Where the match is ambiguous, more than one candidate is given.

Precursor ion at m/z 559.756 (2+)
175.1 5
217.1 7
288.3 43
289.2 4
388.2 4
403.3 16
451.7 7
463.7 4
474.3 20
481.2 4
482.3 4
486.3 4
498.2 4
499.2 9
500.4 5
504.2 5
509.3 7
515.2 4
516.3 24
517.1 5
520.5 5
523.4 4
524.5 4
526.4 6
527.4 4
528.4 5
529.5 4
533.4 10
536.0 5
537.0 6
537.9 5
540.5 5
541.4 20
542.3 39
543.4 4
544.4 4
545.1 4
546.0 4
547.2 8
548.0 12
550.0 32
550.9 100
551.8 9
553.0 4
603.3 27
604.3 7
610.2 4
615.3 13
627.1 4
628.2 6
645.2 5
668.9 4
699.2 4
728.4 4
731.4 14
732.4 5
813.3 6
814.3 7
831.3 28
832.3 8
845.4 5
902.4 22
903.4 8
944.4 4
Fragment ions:
mz,ion
175.1,y(1)
288.3,y(2)
403.3,y(3)
474.3,y(4)
603.3,y(5)
731.4,y(6)
845.4,y(7)
902.4,y(8)
451.7,y(8)^2
217.1,b(2)
388.2,b(4)
516.3,b(5)
645.2,b(6)
831.3,b(8)
944.4,b(9)
498.2,b(5)-H2O
499.2,b(5)-NH3
628.2,b(6)-NH3
699.2,b(7)-NH3
813.3,b(8)-H2O
814.3,b(8)-NH3
550.9,precursor-H2O^2
517.1,b(5)+i
604.3,y(5)+i
732.4,y(6)+i
832.3,b(8)+i
903.4,y(8)+i
Possible peptides:
- TDGNQEADIR (confidence 99%)
PTMs: none; Formula: C43H71N15O20; Theoretical neutral mass: 1117.5000 Da; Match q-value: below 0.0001

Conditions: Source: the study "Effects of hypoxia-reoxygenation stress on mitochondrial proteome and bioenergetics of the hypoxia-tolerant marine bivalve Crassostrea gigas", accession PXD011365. The specimen is from Magallana gigas. Experimental condition: material: gill mitochondria; extract: phosphoprotein-enriched mitochondrial proteins. The protein sample was treated with trypsin for digestion. Low-resolution MS/MS; allow 0.5 m/z on fragment masses.